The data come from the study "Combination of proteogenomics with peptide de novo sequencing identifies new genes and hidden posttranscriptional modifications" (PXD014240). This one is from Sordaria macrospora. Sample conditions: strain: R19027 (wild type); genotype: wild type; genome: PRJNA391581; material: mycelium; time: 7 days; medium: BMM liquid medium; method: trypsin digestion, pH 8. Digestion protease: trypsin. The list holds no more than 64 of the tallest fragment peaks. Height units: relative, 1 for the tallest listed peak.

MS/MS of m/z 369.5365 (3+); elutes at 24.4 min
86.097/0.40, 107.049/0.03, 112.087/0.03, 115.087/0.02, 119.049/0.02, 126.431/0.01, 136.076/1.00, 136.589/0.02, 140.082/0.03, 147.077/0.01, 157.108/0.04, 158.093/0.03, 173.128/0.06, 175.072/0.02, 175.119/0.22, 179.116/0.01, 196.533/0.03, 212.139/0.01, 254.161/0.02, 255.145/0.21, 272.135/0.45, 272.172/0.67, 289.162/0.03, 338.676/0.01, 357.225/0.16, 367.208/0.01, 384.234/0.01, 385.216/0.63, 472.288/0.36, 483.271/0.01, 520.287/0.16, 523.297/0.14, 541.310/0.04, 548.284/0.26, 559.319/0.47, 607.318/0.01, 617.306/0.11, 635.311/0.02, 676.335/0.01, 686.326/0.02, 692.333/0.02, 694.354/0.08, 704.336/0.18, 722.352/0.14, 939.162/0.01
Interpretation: RDIYSSIPR
Probability correct: 0.99
Molecular formula: C48H79N15O15 | Explained intensity: 92% | Backbone bonds with an ion: 7 of 8 | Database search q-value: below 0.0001 | From protein: 5'-nucleotidase (SMACR_07294, A0A8S8ZNS7) | Residues: 301-309 | Observed mass: 1105.588 Da
Marked peaks:
ion	m/z
imm L/I	86.10
imm R-NH3	112.09
imm Y	136.08
y2(2+)	136.59
SS-CO internal	147.08
y1-H2O	157.11
y1-NH3	158.09
SS internal	175.07
y1	175.12
y2-H2O	254.16
y2-NH3	255.15
b2	272.14
y2	272.17
a3	357.23
b3-H2O	367.21
b3	385.22
y4	472.29
a4	520.29
y5-H2O	541.31
b4	548.28
y5	559.32
a5	607.32
b5-H2O	617.31
b5	635.31
a6	694.35
b6-H2O	704.34
b6	722.35